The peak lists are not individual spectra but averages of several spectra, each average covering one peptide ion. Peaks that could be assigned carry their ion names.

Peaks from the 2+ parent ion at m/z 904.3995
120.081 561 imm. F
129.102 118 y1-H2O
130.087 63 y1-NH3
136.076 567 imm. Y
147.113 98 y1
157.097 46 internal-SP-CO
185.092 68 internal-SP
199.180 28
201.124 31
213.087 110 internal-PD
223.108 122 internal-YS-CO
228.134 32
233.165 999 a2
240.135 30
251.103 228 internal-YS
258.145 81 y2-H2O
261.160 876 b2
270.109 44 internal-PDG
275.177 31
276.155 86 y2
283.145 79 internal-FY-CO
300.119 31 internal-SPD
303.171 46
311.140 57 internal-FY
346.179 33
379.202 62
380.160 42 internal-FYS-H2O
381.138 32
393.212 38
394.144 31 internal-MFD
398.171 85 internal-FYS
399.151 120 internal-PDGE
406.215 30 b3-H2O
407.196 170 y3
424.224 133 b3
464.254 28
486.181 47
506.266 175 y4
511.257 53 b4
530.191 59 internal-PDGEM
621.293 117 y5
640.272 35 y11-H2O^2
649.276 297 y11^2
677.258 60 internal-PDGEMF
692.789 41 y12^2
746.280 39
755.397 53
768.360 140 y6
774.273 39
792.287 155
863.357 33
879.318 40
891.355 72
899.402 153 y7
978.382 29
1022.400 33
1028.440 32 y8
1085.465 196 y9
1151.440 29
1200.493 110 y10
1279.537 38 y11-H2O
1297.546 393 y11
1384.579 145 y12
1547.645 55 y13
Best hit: LFYSPDGEMFDVMEK, very strong, 99%
Elemental formula: C82H118N16O26S2; Theoretical neutral mass: 1806.7845 Da; Order not fixed by the main ion series: L1-F2

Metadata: Organism(s): Escherichia coli. The experiment used HCD for fragmentation.